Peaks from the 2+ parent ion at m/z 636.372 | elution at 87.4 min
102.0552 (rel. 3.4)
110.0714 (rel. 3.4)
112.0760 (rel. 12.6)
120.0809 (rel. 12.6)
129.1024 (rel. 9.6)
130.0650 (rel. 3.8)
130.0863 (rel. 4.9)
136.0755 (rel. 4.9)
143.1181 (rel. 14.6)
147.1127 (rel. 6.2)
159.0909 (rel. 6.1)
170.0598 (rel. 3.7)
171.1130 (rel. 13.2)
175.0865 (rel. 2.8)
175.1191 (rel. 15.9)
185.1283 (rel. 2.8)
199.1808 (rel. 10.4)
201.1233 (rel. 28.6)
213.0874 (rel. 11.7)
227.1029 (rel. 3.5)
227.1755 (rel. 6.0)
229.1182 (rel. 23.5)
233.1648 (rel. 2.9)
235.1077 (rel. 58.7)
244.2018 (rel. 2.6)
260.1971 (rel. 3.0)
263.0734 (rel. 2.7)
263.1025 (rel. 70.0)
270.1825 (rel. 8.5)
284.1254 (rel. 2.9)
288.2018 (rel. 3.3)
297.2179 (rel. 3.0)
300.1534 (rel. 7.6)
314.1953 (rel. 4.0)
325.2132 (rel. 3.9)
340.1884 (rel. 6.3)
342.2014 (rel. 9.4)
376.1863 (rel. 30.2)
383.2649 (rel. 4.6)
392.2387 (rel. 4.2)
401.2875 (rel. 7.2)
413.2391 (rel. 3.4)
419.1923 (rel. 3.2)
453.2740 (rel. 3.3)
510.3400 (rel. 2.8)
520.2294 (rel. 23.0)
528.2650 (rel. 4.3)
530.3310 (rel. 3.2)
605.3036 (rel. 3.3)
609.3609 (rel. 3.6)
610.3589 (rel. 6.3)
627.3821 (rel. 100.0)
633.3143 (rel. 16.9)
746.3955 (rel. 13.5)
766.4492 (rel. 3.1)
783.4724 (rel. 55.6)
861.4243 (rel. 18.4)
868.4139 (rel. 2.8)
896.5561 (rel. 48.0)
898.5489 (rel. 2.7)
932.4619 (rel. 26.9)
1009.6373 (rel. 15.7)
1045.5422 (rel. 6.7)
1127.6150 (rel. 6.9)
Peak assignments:
y1	175.12
y2	288.20
y3	401.29
y4	530.33
y5	627.38
y5^2+	314.20
y6	783.47
y6^2+	392.24
y7	896.56
y8	1009.64
b2	263.10
b3	376.19
y5-NH3	610.36
y6-NH3	766.45
a2	235.11
LL-CO internal	199.18
PE internal	227.10
LL internal	227.18
LK(fo) internal	270.18
PEL internal	340.19
LLK(fo) internal	383.26
PELL internal	453.27
Imm-E	102.06
Imm-F	120.08
Best hit: DFLLK(fo)PELLR, probability 0.90
Modified residues: formylation on K5; Elemental formula: C60H98N14O16; Calculated mass: 1270.7285 Da; Explained intensity: 60%; Backbone bonds with an ion: 8 of 9

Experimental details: Source species: Homo sapiens. Conditions of this sample: strain: VCaP; material: prostate cancer cell line. Cleaved with trypsin. MS/MS on Q Exactive Plus, fragmentation by HCD.